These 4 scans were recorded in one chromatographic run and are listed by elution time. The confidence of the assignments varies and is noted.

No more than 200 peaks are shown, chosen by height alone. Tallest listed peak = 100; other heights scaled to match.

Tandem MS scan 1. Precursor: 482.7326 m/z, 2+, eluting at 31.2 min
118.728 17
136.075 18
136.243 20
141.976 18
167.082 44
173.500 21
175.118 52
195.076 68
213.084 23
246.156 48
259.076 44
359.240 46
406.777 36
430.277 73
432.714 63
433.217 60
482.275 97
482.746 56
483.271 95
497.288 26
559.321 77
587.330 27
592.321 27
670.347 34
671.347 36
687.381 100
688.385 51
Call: EM[Oxidation]QEALAR isolated at M+1
Confidence in the match: very high, 99%
Could also be: nothing close
Peak identities: y1 = 175.118 | y2 = 246.156 | b2-H2O = 259.076 | y3 = 359.240 | y4 = 430.277 | y5 = 559.321 | y6-NH3 = 670.347 | y6-NH3 isotope = 671.347 | y6 = 687.381 | y6 isotope = 688.385

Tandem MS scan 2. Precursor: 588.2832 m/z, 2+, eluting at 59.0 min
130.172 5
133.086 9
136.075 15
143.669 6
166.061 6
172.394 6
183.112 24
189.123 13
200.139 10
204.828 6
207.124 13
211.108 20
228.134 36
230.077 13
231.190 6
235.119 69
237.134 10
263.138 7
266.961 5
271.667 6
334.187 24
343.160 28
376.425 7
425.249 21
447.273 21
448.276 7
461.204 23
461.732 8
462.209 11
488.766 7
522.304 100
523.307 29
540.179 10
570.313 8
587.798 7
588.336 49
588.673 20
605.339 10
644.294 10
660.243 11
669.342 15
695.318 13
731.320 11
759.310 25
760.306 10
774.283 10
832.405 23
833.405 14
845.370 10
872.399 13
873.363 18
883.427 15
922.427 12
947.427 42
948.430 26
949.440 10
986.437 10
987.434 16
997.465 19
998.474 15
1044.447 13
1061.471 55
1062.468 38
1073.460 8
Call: INDISFYM[Oxidation]R isolated at M+1
Confidence in the match: low, 60%
Could also be: nothing close
Peak identities: Y immonium = 136.075 | a2 = 200.139 | b2-NH3 = 211.108 | b2 = 228.134 | b3 = 343.160 | y6 = 832.405 | y6 isotope = 833.405 | y7-CH4SO = 883.427 | y7 = 947.427 | y7 isotope = 948.430 | y7 2nd isotope = 949.440 | y8-NH3 = 1044.447 | y8 = 1061.471 | y8 isotope = 1062.468

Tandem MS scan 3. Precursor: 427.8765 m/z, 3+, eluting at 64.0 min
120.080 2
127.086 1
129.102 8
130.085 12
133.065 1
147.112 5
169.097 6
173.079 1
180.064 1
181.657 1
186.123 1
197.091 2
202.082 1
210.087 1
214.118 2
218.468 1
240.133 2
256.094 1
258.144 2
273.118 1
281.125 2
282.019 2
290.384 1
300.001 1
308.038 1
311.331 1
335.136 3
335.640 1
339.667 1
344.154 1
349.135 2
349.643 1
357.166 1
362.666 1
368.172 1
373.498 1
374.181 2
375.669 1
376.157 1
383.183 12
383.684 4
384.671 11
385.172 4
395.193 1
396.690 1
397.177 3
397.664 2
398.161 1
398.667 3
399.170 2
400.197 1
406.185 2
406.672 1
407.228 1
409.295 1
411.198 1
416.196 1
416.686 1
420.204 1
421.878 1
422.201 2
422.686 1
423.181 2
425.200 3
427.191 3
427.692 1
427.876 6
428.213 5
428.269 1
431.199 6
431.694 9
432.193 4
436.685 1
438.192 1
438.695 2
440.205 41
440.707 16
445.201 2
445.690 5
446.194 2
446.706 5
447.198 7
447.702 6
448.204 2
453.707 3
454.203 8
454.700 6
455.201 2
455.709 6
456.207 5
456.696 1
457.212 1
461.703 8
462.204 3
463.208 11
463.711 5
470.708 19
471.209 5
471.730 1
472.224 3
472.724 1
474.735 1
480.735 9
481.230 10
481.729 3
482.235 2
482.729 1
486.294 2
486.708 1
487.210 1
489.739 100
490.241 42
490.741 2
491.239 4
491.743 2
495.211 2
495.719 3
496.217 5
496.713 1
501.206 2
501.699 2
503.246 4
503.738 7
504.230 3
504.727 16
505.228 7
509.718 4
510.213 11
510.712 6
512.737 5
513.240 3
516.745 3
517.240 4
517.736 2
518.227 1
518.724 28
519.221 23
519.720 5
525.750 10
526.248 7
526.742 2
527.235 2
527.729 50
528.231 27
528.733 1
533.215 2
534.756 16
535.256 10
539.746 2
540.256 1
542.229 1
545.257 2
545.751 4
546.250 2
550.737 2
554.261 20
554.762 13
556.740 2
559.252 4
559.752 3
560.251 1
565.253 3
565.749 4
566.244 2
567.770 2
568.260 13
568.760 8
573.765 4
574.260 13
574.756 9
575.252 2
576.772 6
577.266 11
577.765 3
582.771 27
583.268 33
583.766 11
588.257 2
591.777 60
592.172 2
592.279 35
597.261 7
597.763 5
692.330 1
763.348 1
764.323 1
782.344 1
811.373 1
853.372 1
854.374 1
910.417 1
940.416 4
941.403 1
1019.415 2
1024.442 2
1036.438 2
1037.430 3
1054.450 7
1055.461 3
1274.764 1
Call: not identified

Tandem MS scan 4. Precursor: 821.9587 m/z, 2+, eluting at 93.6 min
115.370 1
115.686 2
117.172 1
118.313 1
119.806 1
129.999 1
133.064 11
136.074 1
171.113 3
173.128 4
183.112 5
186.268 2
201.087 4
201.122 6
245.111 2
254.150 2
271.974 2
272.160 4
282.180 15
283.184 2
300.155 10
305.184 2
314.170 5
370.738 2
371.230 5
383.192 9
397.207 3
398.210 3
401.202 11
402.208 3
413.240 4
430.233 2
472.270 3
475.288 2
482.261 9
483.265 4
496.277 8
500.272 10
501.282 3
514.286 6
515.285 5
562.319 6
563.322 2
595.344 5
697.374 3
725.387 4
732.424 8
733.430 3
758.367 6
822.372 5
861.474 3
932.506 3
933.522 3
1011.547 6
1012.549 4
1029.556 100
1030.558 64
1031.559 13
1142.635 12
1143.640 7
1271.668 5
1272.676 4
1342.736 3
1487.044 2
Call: VEASLLEQVGVGEAIK isolated at M+1
Confidence in the match: low, 50%
Could also be: nothing close
Peak identities: internal EA = 201.087 | a2 = 201.122 | a3 = 272.160 | b3 = 300.155 | internal EAI = 314.170 | internal EASL = 401.202 | internal EASL isotope = 402.208 | b5-H2O = 482.261 | b5-H2O isotope = 483.265 | b5 = 500.272 | b6-H2O = 595.344 | y10-H2O = 1011.547 | y10-H2O isotope = 1012.549 | y10 = 1029.556 | y10 isotope = 1030.558 | y10 2nd isotope = 1031.559 | y11 = 1142.635 | y11 isotope = 1143.640 | y13 = 1342.736

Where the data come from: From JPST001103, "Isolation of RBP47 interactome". The biological source of the sample is Arabidopsis thaliana. Leaf extracts immunoprecipitated with anti-GFP magnetic beads (µMACS), on-bead trypsin digestion, stage-tip desalting; nanoLC C18 (Waters BEH, 25 cm) on Orbitrap Eclipse, DDA HCD, label-free iBAQ quantification in MaxQuant. Sample details: material: leaf; extract: anti-GFP immunoprecipitate, on-bead tryptic digest. Proteins were subjected to digestion with trypsin.